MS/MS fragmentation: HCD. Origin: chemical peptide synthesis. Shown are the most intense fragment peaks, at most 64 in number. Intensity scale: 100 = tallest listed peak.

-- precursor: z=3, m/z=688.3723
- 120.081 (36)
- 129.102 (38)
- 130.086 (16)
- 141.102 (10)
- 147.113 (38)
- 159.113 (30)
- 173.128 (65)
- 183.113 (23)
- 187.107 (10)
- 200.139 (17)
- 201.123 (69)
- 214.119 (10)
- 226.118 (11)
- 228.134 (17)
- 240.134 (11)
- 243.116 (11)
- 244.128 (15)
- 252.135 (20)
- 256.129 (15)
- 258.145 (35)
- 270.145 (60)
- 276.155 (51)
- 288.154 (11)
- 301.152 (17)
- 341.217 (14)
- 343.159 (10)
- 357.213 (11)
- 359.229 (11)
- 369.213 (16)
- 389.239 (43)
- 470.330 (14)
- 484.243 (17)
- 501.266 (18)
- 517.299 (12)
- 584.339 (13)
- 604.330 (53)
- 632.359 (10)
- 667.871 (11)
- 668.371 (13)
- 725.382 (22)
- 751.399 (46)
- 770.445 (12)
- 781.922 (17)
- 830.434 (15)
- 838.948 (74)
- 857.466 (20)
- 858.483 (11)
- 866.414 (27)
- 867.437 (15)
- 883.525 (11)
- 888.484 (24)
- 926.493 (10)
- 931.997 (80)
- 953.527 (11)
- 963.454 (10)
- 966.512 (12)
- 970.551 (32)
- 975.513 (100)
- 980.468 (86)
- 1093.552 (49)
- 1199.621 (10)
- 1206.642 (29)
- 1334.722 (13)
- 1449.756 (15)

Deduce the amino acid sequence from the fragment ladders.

Neutral precursor mass: 2062.095 Da, from m/z 688.3723 at charge 3+.

With water plus a proton (19.018) as the starting point, the y ladder from the C-terminus reads:
y1 147.113: +128.095 = K
y2 276.155: +129.042 = E
y3 389.239: +113.084 = L/I
y4 517.299: +128.060 = Q
y5 604.330: +87.031 = S
y6 751.399: +147.069 = F
y7 866.414: +115.015 = D
y8 980.468: +114.054 = N
y9 1093.552: +113.084 = L/I
y10 1206.642: +113.090 = L/I
y11 1334.722: +128.080 = K
y12 1449.756: +115.034 = D
The whole peptide (MH+) lies 613.35 above the last y ion, matching residues left unassigned

We read the b series from the N-terminus, starting from a proton (1.007):
b2 201.123: +200.116 = a gap consistent with L/I + S, or T + V
b3 288.154: +87.031 = S
b5 501.266: +213.112 = a gap consistent with G + R, or N + V
b 857.466: +356.200 = residues left unassigned
b 970.551: +113.085 = L/I

Across the two ladders, b 501.266 to the complement of y 1449.756: 113.09 = L/I

These steps get as far as {200.116}S{213.112}LDKLLNDFSQLEK, leaving the gaps open. Leu and Ile weigh the same, so both are written L.

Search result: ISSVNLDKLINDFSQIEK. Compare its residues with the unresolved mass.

The gap of 200.116 is IS, calculated 200.116.
The gap of 213.112 is VN, calculated 213.111.
Whole peptide: calculated 2062.095 Da, measured 2062.095.

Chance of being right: 0.99
Labelled peaks: y17(2+) 975.51 | y8 980.47 | y16(2+) 932.00 | y14(2+) 838.95 | b2 201.12 | a2 173.13 | b3-H2O 270.15 | y5 604.33 | y2 276.16 | y9 1093.55 | y6 751.40 | y3 389.24 | y1-H2O 129.10 | y1 147.11 | imm. F 120.08 | y2-H2O 258.15 | b9 970.55 | int(SV-CO) 159.11 | y10 1206.64 | y7 866.41 | y15(2+) 888.48 | b2-H2O 183.11 | y12(2+) 725.38 | b8 857.47 | b5 501.27 | int(SVN) 301.15 | y13(2+) 781.92 | b5-NH3 484.24 | int(NL) 228.13 | int(NL-CO) 200.14 | y1-NH3 130.09 | b4-H2O 369.21 | int(DK) 244.13 | y14-NH3(2+) 830.43 | y12 1449.76 | int(LIN) 341.22 | y11(2+) iso1 668.37 | y11 1334.72 | y17-H2O(2+) 966.51 | y4 517.30 | b9-NH3 953.53 | b3 288.15 | int(LDK) 357.21 | y11(2+) 667.87 | int(VN) 214.12 | int(NLD) 343.16 | int(SV) 187.11 | y8-NH3 963.45